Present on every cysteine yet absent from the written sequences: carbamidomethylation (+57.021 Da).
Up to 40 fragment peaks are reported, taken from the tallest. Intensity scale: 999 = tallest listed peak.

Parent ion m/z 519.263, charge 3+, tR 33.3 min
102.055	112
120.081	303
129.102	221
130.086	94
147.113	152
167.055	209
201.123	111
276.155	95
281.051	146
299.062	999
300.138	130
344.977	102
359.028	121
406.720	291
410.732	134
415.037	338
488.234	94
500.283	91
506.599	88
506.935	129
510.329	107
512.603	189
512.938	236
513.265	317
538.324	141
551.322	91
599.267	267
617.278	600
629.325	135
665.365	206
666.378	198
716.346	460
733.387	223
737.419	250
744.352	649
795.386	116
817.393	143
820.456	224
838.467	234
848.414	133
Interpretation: ERITEDFNM(+31.99)LKK
Assignment confidence: 85%
Runners-up: none of these, probability 15%
Mods: dioxidation on M9; Elemental formula: C66H110N18O23S; Monoisotopic mass: 1554.7712 Da; Share of listed intensity explained: 30%; Protein: Mitotic chromosome and X-chromosome-associated protein mix-1 (mix-1, Q09591); Residues: 1021-1032; Taxon: Caenorhabditis elegans; Precursor neutral mass: 1554.767 Da; Order not shown by the fragments: E1-T4, M9-K11
Identified fragments:
102.055	112 (a1)
120.081	303 (F immonium)
129.102	221 (y1-H2O)
130.086	94 (y1-NH3)
147.113	152 (y1)
167.055	209 (n/a)
201.123	111 (n/a)
276.155	95 (n/a)
281.051	146 (n/a)
299.062	999 (n/a)
300.138	130 (n/a)
344.977	102 (n/a)
359.028	121 (n/a)
406.720	291 (y6 2+)
410.732	134 (n/a)
415.037	338 (n/a)
488.234	94 (n/a)
500.283	91 (b4)
506.599	88 (n/a)
506.935	129 (n/a)
510.329	107 (n/a)
512.603	189 (n/a)
512.938	236 (n/a)
513.265	317 (precursor-H2O 3+)
538.324	141 (n/a)
551.322	91 (y4)
599.267	267 (n/a)
617.278	600 (n/a)
629.325	135 (b5)
665.365	206 (y5)
666.378	198 (n/a)
716.346	460 (n/a)
733.387	223 (n/a)
737.419	250 (n/a)
744.352	649 (b6)
795.386	116 (n/a)
817.393	143 (n/a)
820.456	224 (n/a)
838.467	234 (n/a)
848.414	133 (n/a)

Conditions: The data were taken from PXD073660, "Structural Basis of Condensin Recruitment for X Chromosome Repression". The sample comes from Caenorhabditis elegans. Recorded for this sample: treatment: BS3 cross-linking; dose: 0.5 mM BS3; extract: in-gel trypsin digest of cross-linked bands. The protein sample was treated with trypsin for digestion. Source instrument: Orbitrap Ascend.